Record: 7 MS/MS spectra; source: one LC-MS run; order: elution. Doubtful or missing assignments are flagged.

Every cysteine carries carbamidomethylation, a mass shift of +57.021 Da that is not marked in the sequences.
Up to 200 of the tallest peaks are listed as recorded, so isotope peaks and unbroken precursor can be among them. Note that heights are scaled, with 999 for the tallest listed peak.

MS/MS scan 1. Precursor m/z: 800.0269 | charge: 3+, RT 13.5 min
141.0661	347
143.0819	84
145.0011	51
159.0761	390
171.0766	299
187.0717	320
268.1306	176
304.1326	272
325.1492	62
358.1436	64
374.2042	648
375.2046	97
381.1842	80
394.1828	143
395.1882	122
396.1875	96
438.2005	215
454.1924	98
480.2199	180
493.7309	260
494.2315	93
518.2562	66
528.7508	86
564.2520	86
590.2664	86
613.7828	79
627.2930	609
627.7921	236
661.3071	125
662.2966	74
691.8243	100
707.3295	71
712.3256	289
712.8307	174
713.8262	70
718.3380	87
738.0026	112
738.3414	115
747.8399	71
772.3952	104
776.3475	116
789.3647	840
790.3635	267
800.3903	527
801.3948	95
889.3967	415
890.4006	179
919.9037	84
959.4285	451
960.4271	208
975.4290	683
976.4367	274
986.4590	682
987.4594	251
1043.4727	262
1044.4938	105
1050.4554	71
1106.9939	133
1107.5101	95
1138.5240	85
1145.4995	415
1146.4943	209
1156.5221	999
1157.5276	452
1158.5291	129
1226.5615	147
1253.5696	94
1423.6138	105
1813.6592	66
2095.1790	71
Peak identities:
374.2042 → y4+
518.2562 → y6+ +GS
889.3967 → y10+
986.4590 → y11+ +P
493.7309 → y11++
1043.4727 → y12+ +G
1156.5221 → y13+ +P[Oxidation]
1253.5696 → y14+ +P
627.2930 → y14++
712.3256 → y16++ +P[Oxidation]G
747.8399 → y17++ +A
738.0026 → y25+++
187.0717 → b2+ +GE
454.1924 → b5+ +P[Oxidation]GP
975.4290 → b11+
1145.4995 → b13+ +P[Oxidation]G
1138.5240 → y13-H2O+
159.0761 → a2+
143.0819 → P[Oxidation]G-CO internal
171.0766 → P[Oxidation]G internal
268.1306 → P[Oxidation]GP internal
325.1492 → GPP[Oxidation]G internal
394.1828 → QGHA internal
396.1875 → P[Oxidation]GPQ internal
438.2005 → P[Oxidation]GPP[Oxidation]G internal
590.2664 → P[Oxidation]GPQGH internal
375.2046 → y4+ isotope
494.2315 → y11++ isotope
627.7921 → y14++ isotope
712.8307 → y16++ isotope
738.3414 → y25+++ isotope
890.4006 → y10+ isotope
976.4367 → b11+ isotope
987.4594 → y11+ isotope
1146.4943 → b13+ isotope
1157.5276 → y13+ isotope
1158.5291 → y13+ 2nd isotope
What it could be:
1. GEP[Oxidation]GPQGHAGAP[Oxidation]GPP[Oxidation]GPP[Oxidation]GSNGSP[Oxidation]GGK [35%]

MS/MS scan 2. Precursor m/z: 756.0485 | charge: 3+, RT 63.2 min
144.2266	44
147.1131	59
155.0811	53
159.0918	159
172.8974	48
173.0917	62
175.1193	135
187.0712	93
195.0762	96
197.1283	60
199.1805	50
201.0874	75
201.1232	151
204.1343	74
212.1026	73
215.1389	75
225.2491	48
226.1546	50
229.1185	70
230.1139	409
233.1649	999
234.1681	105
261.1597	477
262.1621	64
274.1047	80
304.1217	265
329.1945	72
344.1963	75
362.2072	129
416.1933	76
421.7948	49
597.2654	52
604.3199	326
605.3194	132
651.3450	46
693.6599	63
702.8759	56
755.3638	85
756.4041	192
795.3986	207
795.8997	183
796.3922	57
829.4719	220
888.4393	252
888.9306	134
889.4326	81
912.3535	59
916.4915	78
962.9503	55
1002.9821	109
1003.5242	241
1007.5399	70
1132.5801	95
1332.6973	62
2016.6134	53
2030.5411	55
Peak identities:
175.1193 → y1+ +R
604.3199 → y5+
829.4719 → y7+ +PK
916.4915 → y8+ +S
1003.5242 → y9+ +S
1132.5801 → y10+ +E
1332.6973 → y12+ +SL
795.3986 → y15++ +GEA
888.4393 → y16++ +W
1002.9821 → y18++ +TQ
261.1597 → b2+ +FI
362.2072 → b3+ +T
344.1963 → b3-H2O+
233.1649 → a2+
155.0811 → PG internal
173.0917 → EA-CO internal
187.0712 → GE internal
197.1283 → IT-H2O internal
201.0874 → EA internal
201.1232 → SL internal
212.1026 → TQ-H2O internal
215.1389 → IT internal
226.1546 → PK internal
230.1139 → TQ internal
416.1933 → TQW internal
159.0918 → immonium W
234.1681 → a2+ isotope
262.1621 → b2+ isotope
605.3194 → y5+ isotope
795.8997 → y15++ isotope
What it could be:
1. FITQWGEASLESSPKPGQFR with an M+1 precursor [99%]
Cleavages seen: 11 of 19

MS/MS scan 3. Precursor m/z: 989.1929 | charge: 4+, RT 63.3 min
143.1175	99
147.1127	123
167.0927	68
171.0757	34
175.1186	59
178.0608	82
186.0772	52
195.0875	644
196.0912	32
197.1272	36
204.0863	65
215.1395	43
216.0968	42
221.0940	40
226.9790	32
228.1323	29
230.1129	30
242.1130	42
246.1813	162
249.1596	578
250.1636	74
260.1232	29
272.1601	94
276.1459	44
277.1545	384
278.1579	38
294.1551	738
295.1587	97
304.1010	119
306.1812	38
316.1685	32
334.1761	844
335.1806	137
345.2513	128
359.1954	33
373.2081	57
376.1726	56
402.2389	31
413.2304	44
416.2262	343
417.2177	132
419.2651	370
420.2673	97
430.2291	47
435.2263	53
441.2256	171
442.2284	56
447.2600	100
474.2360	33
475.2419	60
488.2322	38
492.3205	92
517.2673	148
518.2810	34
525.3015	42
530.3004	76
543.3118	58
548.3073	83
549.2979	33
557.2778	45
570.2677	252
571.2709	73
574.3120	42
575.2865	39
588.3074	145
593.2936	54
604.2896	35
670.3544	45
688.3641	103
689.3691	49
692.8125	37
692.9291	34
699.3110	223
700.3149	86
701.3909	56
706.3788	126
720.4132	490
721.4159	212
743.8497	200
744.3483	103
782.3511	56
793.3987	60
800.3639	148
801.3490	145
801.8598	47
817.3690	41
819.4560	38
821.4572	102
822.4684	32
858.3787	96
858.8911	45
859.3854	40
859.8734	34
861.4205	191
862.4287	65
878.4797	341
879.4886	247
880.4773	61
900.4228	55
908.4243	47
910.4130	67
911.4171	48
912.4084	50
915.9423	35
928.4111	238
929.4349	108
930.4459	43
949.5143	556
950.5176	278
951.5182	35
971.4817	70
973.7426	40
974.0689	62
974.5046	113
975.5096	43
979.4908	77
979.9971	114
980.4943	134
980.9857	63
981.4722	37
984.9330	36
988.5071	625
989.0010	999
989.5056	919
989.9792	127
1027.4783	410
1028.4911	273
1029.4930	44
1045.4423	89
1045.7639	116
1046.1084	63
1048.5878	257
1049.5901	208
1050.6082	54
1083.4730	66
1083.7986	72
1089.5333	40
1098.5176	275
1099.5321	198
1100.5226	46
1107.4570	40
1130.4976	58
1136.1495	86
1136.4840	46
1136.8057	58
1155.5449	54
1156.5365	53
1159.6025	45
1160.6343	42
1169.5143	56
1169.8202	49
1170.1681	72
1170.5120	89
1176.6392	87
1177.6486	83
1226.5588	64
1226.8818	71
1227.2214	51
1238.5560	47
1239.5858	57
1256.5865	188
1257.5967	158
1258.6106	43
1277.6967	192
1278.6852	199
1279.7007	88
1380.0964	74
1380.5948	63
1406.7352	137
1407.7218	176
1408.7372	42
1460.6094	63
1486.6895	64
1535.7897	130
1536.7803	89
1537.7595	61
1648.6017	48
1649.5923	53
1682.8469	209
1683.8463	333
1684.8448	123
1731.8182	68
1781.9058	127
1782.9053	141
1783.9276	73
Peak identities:
175.1186 → y1+ +R
416.2262 → y4+ +PGS
517.2673 → y5+ +T
588.3074 → y6+ +A
701.3909 → y7+ +L
861.4205 → y8+ +C
974.5046 → y9+ +L
1486.6895 → y14+
743.8497 → y14++
801.3490 → y15++ +N[Deamidated]
858.3787 → y16++ +N
1380.0964 → y25++
973.7426 → y26+++ +C
1045.4423 → y28+++ +SQ
1169.5143 → y32+++
277.1545 → b2+ +LY
334.1761 → b3+ +G
447.2600 → b4+ +I
548.3073 → b5+ +T
706.3788 → b7+ +SA
819.4560 → b8+ +L
316.1685 → b3-H2O+
530.3004 → b5-H2O+
688.3641 → b7-H2O+
249.1596 → a2+
306.1812 → a3+
419.2651 → a4+
242.1130 → PGS internal
260.1232 → TSA internal
272.1601 → GIT internal
359.1954 → GITS internal
373.2081 → ITSA internal
435.2263 → YGIT internal
250.1636 → a2+ isotope
278.1579 → b2+ isotope
335.1806 → b3+ isotope
420.2673 → a4+ isotope
689.3691 → b7-H2O+ isotope
744.3483 → y14++ isotope
862.4287 → y8+ isotope
974.0689 → y26+++ isotope
975.5096 → y9+ isotope
1380.5948 → y25++ isotope
What it could be:
1. LYGITSALSQCPEGHNYCSVNN[Deamidated]GGCTHLCLATPGSR with an M+1 precursor [85%]
Cleavages seen: 18 of 35

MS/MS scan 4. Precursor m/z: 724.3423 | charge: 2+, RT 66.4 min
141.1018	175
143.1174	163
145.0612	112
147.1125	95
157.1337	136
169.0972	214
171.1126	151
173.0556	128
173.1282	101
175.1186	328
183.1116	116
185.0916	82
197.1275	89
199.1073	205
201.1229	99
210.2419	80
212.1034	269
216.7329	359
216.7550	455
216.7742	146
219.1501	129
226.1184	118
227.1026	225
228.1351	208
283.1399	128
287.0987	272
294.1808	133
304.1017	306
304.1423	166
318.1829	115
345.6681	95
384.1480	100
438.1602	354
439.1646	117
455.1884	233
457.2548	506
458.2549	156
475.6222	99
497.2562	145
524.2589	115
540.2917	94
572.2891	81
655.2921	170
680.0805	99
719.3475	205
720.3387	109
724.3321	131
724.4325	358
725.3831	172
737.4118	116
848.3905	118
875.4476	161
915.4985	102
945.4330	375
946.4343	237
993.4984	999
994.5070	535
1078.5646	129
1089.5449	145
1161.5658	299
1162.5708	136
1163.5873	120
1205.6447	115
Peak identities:
175.1186 → y1+ +R
524.2589 → y3+ +WY
655.2921 → y4+ +M
993.4984 → y7+ +PQI
497.2562 → y7++
1161.5658 → y9+ +PA
173.0556 → b2+ +N[Deamidated]G
287.0987 → b3+ +N
384.1480 → b4+ +P
455.1884 → b5+ +A
438.1602 → b5-NH3+
145.0612 → a2+
283.1399 → NPA internal
439.1646 → b5-NH3+ isotope
994.5070 → y7+ isotope
1162.5708 → y9+ isotope
What it could be:
1. N[Deamidated]GNPAPQIMWYR [95%]
Cleavages seen: 7 of 11

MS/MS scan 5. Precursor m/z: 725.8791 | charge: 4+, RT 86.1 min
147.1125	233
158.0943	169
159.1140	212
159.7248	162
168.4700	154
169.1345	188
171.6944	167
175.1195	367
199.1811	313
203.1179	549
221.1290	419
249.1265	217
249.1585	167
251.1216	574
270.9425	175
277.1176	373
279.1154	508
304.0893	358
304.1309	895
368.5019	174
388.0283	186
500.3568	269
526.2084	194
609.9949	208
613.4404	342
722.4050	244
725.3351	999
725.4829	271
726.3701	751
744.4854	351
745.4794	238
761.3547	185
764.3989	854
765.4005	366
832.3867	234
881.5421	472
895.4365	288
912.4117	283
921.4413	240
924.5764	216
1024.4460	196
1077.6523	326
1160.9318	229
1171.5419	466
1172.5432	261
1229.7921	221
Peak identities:
175.1195 → y1+ +R
500.3568 → y4+ +LVL
613.4404 → y5+ +I
744.4854 → y6+ +M
881.5421 → y7+ +H
1077.6523 → y9+ +PV
761.3547 → b6+
832.3867 → b7+ +A
158.0943 → y1-NH3+
What it could be:
1. RICEMAAYFTHSNLQPVHMILVLR with an M+1 precursor [85%]
Cleavages seen: 8 of 23

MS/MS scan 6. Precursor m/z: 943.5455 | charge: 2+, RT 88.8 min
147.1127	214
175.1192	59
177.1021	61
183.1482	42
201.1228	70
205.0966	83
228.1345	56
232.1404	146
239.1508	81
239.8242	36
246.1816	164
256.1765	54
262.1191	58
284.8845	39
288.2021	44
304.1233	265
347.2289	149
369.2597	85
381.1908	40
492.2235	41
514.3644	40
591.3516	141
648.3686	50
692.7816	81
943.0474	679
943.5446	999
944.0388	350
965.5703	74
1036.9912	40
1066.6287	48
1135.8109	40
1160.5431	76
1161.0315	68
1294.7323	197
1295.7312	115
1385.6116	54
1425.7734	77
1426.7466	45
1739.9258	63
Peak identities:
147.1127 → y1+ +K
246.1816 → y2+ +V
347.2289 → y3+ +T
591.3516 → y5+ +ML
256.1765 → b2+ +VR
369.2597 → b3+ +I
965.5703 → b9+
1066.6287 → b10+ +T
1294.7323 → b12+ +LD
1425.7734 → b13+ +M
239.1508 → b2-NH3+
943.0474 → precursor++
201.1228 → SI internal
943.5446 → precursor++ isotope
944.0388 → precursor++ 2nd isotope
1295.7312 → b12+ isotope
What it could be:
1. VRIPEGSILTLDMLTVK with an M+1 precursor [99%]
Cleavages seen: 9 of 16

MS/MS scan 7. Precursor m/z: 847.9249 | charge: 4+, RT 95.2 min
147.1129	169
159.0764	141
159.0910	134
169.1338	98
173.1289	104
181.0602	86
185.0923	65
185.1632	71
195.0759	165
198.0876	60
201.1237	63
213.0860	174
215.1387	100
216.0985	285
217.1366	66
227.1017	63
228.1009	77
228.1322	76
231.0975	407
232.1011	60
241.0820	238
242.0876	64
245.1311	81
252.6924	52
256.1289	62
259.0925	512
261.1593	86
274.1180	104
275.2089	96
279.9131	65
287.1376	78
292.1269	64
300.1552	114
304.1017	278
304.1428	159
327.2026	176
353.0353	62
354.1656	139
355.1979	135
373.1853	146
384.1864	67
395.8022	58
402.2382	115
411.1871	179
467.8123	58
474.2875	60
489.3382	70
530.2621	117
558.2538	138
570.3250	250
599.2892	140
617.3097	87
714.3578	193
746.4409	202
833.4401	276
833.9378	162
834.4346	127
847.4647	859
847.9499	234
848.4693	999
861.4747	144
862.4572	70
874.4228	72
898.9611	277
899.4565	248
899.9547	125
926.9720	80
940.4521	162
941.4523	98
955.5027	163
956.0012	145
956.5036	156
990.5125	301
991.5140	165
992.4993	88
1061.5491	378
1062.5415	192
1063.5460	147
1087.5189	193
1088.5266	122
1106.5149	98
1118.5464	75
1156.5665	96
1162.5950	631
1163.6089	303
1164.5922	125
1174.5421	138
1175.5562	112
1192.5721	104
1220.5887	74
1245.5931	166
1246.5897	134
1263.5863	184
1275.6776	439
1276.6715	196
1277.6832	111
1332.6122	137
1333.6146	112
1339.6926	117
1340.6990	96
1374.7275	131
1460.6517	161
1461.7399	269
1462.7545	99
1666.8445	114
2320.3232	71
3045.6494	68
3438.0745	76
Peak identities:
147.1129 → y1+ +K
275.2089 → y2+ +K
489.3382 → y4+ +TL
746.4409 → y6+ +QE
861.4747 → y7+ +D
990.5125 → y8+ +E
1061.5491 → y9+ +A
1162.5950 → y10+ +T
1275.6776 → y11+ +L
833.4401 → y15++
898.9611 → y16++ +M
955.5027 → y17++ +L
259.0925 → b2+ +EE
1192.5721 → b10+
241.0820 → b2-H2O+
354.1656 → b3-H2O+
411.1871 → b4-H2O+
558.2538 → b5-H2O+
714.3578 → b6-H2O+
940.4521 → b8-H2O+
1087.5189 → b9-H2O+
1245.5931 → b11-H2O+
1332.6122 → b12-H2O+
231.0975 → a2+
159.0764 → SA internal
198.0876 → SQ-H2O internal
215.1387 → LT internal
216.0985 → SQ internal
217.1366 → LM-CO internal
227.1017 → PE internal
245.1311 → LM internal
274.1180 → GFS-H2O internal
287.1376 → ASQ internal
292.1269 → GFS internal
300.1552 → ELG internal
232.1011 → a2+ isotope
242.0876 → b2-H2O+ isotope
833.9378 → y15++ isotope
834.4346 → y15++ 2nd isotope
899.4565 → y16++ isotope
899.9547 → y16++ 2nd isotope
941.4523 → b8-H2O+ isotope
956.0012 → y17++ isotope
956.5036 → y17++ 2nd isotope
991.5140 → y8+ isotope
1088.5266 → b9-H2O+ isotope
1246.5897 → b11-H2O+ isotope
1276.6715 → y11+ isotope
1277.6832 → y11+ 2nd isotope
1333.6146 → b12-H2O+ isotope
What it could be:
1. EELGFRPEFSASQLMGFSVLTAEDQETLKK with an M+1 precursor [99%]
Cleavages seen: 14 of 29

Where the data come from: The sample was sourced from Bos taurus. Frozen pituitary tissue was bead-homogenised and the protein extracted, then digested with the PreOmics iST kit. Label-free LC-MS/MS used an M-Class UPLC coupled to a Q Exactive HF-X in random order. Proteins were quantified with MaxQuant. Experimental condition: material: anterior pituitary; time: 21 weeks of age. The digestion used trypsin. The fragments were produced by HCD.